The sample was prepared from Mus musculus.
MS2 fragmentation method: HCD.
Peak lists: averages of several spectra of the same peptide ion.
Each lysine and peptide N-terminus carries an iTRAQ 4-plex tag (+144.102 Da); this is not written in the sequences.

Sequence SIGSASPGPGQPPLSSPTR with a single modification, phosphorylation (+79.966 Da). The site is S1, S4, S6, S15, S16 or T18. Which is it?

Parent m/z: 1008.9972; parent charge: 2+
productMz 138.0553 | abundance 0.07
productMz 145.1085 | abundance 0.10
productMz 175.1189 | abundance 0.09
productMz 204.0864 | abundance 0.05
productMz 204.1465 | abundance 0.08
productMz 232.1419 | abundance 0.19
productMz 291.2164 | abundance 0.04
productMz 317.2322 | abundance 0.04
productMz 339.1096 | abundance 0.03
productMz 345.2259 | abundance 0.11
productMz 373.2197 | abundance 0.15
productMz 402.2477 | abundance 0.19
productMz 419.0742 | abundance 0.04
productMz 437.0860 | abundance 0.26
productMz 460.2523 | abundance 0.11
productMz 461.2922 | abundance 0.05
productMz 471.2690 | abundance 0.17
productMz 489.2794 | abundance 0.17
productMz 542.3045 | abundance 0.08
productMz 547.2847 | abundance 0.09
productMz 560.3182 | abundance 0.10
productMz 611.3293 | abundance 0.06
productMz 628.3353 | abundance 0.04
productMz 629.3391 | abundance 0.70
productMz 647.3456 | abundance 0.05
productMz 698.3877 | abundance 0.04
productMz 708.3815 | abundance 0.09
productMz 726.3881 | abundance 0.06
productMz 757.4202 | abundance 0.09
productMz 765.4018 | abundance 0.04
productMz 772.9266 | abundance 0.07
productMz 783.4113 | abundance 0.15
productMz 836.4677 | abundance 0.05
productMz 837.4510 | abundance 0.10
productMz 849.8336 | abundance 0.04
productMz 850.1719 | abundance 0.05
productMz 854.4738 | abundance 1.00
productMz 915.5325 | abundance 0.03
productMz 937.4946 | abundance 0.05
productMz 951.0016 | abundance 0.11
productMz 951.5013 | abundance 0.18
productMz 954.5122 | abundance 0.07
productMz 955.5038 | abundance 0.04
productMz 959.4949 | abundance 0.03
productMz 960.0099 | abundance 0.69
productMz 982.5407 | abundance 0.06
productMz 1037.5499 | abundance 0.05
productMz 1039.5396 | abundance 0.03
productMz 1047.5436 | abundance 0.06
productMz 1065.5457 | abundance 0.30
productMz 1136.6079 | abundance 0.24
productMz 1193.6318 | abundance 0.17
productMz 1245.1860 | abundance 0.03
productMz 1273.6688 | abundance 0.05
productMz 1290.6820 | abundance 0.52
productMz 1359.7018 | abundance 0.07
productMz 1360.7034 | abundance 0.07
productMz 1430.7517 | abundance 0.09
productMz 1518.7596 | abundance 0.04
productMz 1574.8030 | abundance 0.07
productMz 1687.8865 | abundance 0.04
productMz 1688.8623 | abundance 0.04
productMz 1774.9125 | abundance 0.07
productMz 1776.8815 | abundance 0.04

Answer: S6 (SIGSAS[+79.9663]PGPGQPPLSSPTR). For b4 at 489.2794 and b5 at 560.3182, S6 gives a match and placement on S4 gives none. S6, not S1, is consistent with b1 at 232.1419, b3 at 402.2477 and b4 at 489.2794. The observation of y8 at 854.4738, y11 at 1136.6079 and y13 at 1290.6820 is consistent with S6 and inconsistent with S15.

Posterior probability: 99%
Fragment ions: y8 (854.4738), b6-H3PO4 (629.3391), parent-H3PO4++ (960.0099), y13 (1290.6820), b11-H3PO4 (1065.5457), y11 (1136.6079), b1 (232.1419), b3 (402.2477), y12 (1193.6318), b4 (489.2794), b4-H2O (471.2690), b8-H3PO4 (783.4113), y3 (373.2197), y4 (460.2523), b2 (345.2259), tag ion (145.1085), b5 (560.3182), y8-NH3 (837.4510), y5 (547.2847), y15-H3PO4 (1430.7517), y1 (175.1189), y7 (757.4202), a1 (204.1465), b5-H2O (542.3045), y14-H3PO4 iso1 (1360.7034), y17-H3PO4 (1574.8030), y14-H3PO4 (1359.7018), y9 (982.5407), b7-H3PO4 (726.3881), b10-H3PO4 (937.4946), a4 (461.2922), y8-H2O (836.4677), y18-H3PO4 (1687.8865), a2 (317.2322), y18-H3PO4 iso1 (1688.8623)